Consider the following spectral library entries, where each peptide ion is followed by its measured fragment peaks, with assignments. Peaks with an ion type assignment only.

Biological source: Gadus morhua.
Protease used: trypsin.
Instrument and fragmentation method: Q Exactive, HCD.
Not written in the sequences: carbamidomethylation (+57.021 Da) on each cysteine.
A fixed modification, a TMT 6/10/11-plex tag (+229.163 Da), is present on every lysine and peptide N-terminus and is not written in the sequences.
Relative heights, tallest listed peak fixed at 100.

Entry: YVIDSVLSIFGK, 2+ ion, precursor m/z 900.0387
120.081 <14> = immonium F | 136.076 <8> = immonium Y | 230.170 <100> = whole tag | 365.239 <19> = a1 |
376.276 <37> = y1 | 393.233 <63> = b1 | 433.297 <35> = y2 | 464.307 <12> = a2 |
492.302 <55> = b2 | 580.366 <44> = y3 | 605.386 <20> = b3 | 693.449 <16> = y4 |
720.413 <58> = b4 | 780.483 <28> = y5 | 789.434 <9> = b5-H2O | 807.445 <27> = b5 |
878.518 <9> = a6 | 888.503 <11> = b6-H2O | 891.035 <4> = parent-H2O++ | 893.566 <31> = y6 |
906.514 <25> = b6 | 992.632 <5> = y7 | 1019.599 <24> = b7 | 1079.669 <23> = y8 |
1088.618 <15> = b8-H2O | 1106.629 <14> = b8 | 1194.693 <18> = y9 | 1201.702 <13> = b9-H2O |
1307.775 <17> = y10 | 1366.777 <5> = b10 | 1406.847 <10> = y11
Confidence: firm

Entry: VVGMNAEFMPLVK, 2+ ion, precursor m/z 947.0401
120.081 <33> = immonium F | 183.149 <9> = int(PL-CO) | 211.144 <9> = int(PL) | 230.170 <100> = whole tag |
301.243 <23> = a1 | 329.238 <42> = b1 | 376.275 <59> = y1 | 428.306 <21> = b2 |
475.343 <18> = y2 | 485.327 <18> = b3 | 588.374 <7> = a4 | 616.368 <13> = b4 |
685.480 <68> = y4 | 730.410 <16> = b5 | 801.446 <10> = b6 | 816.519 <14> = y5 |
930.490 <30> = b7 | 938.524 <6> = parent-NH3++ | 963.588 <9> = y6 | 1049.561 <7> = a8 |
1077.558 <28> = b8 | 1208.599 <18> = b9 | 1418.724 <4> = b11 | 1465.766 <5> = y11 |
1564.834 <5> = y12
Confidence: firm

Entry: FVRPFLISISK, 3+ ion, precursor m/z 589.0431
120.081 <38> = immonium F | 230.170 <100> = whole tag | 308.192 <10> = b3-NH3++ | 316.707 <13> = b3++ |
356.720 <21> = b4-NH3++ | 358.212 <11> = int(PFL) | 376.275 <43> = y1 | 377.238 <17> = b1 |
463.307 <77> = y2 | 476.307 <16> = b2 | 495.308 <13> = b6++ | 551.852 <11> = b7++ |
576.391 <32> = y3 | 595.367 <20> = b8++ | 615.381 <52> = b3-NH3 | 663.423 <86> = y4 |
776.507 <35> = y5 | 859.502 <47> = b5-NH3 | 889.592 <8> = y6 | 961.616 <10> = a6 |
972.585 <22> = b6-NH3 | 989.612 <9> = b6 | 1133.712 <15> = y8
Confidence: firm

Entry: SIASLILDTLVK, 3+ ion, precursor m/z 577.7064
199.071 <2> = int(DT-H2O) | 199.180 <4> = int(LI-CO) | 201.124 <2> = int(SL) | 217.082 <5> = int(DT) |
227.175 <3> = int(LI) | 229.118 <5> = int(LD) | 230.170 <26> = whole tag | 312.155 <13> = int(LDT-H2O) |
317.202 <4> = b1 | 330.166 <4> = int(LDT) | 342.202 <3> = int(ILD) | 359.249 <2> = y1-NH3 |
376.275 <67> = y1 | 430.286 <6> = b2 | 473.329 <12> = a3 | 475.344 <96> = y2 |
501.323 <13> = b3 | 560.359 <2> = a4 | 570.345 <20> = b4-H2O | 588.355 <53> = b4 |
588.428 <21> = y3 | 673.445 <12> = a5 | 683.429 <19> = b5-H2O | 689.476 <14> = y4 |
701.440 <100> = b5 | 786.492 <6> = y5-H2O | 786.530 <4> = a6 | 804.503 <16> = y5 |
814.524 <53> = b6 | 899.576 <3> = y6-H2O | 917.588 <4> = y6 | 927.612 <5> = b7 |
1042.634 <7> = b8 | 1125.672 <5> = b9-H2O
Confidence: firm

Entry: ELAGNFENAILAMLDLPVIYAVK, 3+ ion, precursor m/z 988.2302
120.081 <18> = immonium F | 169.134 <16> = int(PV-CO) | 185.129 <5> = int(LA) | 186.087 <5> = int(NA) |
197.129 <26> = int(PV) | 203.085 <5> = int(AM) | 227.175 <4> = int(IL) | 230.170 <16> = whole tag |
244.093 <9> = int(EN) | 277.118 <5> = int(FE) | 310.213 <14> = int(LPV) | 359.213 <7> = b1 |
360.159 <11> = int(MLD) | 376.276 <55> = y1 | 391.161 <7> = int(NFE) | 431.196 <5> = int(AMLD) |
472.297 <10> = b2 | 473.276 <6> = int(PVIY) | 475.344 <40> = y2 | 543.334 <23> = b3 |
544.313 <8> = int(PVIYA) | 546.382 <46> = y3 | 600.356 <8> = b4 | 709.445 <51> = y4 |
714.399 <48> = b5 | 822.529 <30> = y5 | 861.467 <30> = b6 | 921.599 <5> = y6 |
990.510 <31> = b7 | 1018.650 <100> = y7 | 1104.552 <23> = b8 | 1131.734 <11> = y8 |
1147.596 <5> = a9 | 1158.567 <4> = b9-NH3 | 1175.589 <68> = b9 | 1246.761 <18> = y9 |
1288.673 <28> = b10 | 1359.846 <7> = y10 | 1401.758 <10> = b11 | 1472.794 <7> = b12 |
1490.886 <5> = y11
Confidence: firm

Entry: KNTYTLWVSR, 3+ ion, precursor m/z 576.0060
136.076 <12> = immonium Y | 158.092 <8> = y1-NH3 | 159.091 <34> = immonium W | 175.119 <24> = y1 |
230.170 <100> = whole tag | 245.124 <8> = y2-NH3 | 351.238 <6> = b2++ | 401.762 <11> = b3++ |
483.294 <8> = b4++ | 524.812 <6> = b5-H2O++ | 533.818 <30> = b5++ | 547.299 <9> = y4 |
570.002 <15> = parent-H2O+++ | 581.353 <6> = b6-H2O++ | 590.360 <31> = b6++ | 660.382 <6> = y5 |
683.399 <11> = b7++ | 761.431 <10> = y6 | 924.494 <7> = y7 | 1139.582 <9> = y9
Confidence: firm